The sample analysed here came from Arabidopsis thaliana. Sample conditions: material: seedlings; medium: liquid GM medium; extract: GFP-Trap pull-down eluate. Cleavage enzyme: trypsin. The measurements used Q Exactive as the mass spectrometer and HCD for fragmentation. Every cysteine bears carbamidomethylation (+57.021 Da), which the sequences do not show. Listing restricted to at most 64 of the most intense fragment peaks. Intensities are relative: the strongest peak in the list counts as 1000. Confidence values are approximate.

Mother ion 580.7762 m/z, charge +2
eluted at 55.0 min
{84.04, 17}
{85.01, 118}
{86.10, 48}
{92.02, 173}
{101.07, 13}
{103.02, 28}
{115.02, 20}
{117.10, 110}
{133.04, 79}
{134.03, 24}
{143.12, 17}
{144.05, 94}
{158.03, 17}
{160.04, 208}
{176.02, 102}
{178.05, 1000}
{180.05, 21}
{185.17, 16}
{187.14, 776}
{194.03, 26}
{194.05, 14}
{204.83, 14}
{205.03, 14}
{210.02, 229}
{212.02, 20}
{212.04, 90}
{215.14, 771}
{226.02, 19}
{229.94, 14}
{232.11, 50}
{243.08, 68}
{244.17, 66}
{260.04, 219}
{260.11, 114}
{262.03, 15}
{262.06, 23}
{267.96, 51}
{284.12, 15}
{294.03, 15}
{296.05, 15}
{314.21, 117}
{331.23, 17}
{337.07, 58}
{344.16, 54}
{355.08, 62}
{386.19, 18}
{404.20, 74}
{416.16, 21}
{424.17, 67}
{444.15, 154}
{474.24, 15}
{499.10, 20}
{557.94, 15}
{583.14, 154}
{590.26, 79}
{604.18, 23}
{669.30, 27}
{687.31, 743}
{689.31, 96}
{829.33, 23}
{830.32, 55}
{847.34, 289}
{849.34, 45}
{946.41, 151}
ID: TLVCPGECPK [high]
Mods: only the fixed ones
Formula: C48H81N13O16S2
Calculated mass: 1159.5366 Da
Error: +1.1 ppm
Share of listed intensity explained: 53%
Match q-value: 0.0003
Residues the ladder does not order: T1-L2, G6-E7, P9-K10
Peak assignments: 187.14 -> a2, 215.14 -> b2, 687.31 -> y6, 847.34 -> y7, 444.15 -> int. CPGE, 946.41 -> y8, 314.21 -> b3, 260.11 -> int. VC, 133.04 -> imm C(cam), 590.26 -> y5, 404.20 -> y3, 424.17 -> y7++, 244.17 -> y2, 830.32 -> y7-NH3, 344.16 -> y6++, 232.11 -> int. VC-CO, 86.10 -> imm L/I, 669.30 -> y6-H2O, 829.33 -> y7-H2O, 386.19 -> y3-H2O, 84.04 -> imm E-H2O, 474.24 -> b4, 284.12 -> int. PGE